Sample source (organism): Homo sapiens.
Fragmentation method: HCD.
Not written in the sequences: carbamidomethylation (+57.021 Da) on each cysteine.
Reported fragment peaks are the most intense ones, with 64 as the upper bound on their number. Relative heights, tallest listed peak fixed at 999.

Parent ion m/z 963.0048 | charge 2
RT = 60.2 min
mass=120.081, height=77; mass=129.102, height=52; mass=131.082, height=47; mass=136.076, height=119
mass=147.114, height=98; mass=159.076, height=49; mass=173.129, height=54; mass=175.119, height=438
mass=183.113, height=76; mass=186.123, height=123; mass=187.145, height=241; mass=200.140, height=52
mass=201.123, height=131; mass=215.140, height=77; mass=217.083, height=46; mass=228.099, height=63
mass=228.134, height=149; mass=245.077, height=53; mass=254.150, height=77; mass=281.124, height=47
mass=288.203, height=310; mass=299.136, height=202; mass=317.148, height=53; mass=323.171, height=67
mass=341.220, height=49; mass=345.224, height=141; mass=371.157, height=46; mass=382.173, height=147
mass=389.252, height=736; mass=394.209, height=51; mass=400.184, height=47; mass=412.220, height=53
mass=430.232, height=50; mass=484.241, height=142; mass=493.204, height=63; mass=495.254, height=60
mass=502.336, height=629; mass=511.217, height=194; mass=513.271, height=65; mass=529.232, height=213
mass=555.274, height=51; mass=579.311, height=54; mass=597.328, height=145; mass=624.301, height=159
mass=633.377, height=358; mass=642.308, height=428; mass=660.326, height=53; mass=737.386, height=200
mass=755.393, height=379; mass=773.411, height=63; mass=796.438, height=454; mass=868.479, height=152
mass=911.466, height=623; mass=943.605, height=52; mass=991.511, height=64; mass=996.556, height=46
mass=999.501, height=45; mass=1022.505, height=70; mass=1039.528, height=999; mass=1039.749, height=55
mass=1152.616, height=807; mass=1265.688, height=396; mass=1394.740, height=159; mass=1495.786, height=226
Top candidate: LSASATELLQDYMLTLR (almost certain)
Theoretical neutral mass: 1923.9976 Da; Precursor error: -1.3 ppm; Bonds covered: 13 of 16; From protein: Cerebral cavernous malformations 2 protein (CCM2, Q9BSQ5); Protein positions: 291-307; Observed mass: 1923.995 Da
Peak identities: int SA-28 = 131.08, Y immonium = 136.08, int SA = 159.08, a2 = 173.13, y1 = 175.12, b2-18 = 183.11, int LT-28 = 187.15, b2 = 201.12, int LT = 215.14, b3-18 = 254.15, y2 = 288.20, int SASA = 317.15, y3 = 389.25, b5-18 = 412.22, b5 = 430.23, y4 = 502.34, b6-18 = 513.27, y5 = 633.38, b7-18 = 642.31, b7 = 660.33, b8-18 = 755.39, b8 = 773.41, y6 = 796.44, b9-18 = 868.48, y7 = 911.47, y8-17 = 1022.51, y8 = 1039.53, y9 = 1152.62, y10 = 1265.69, y11 = 1394.74, y12 = 1495.79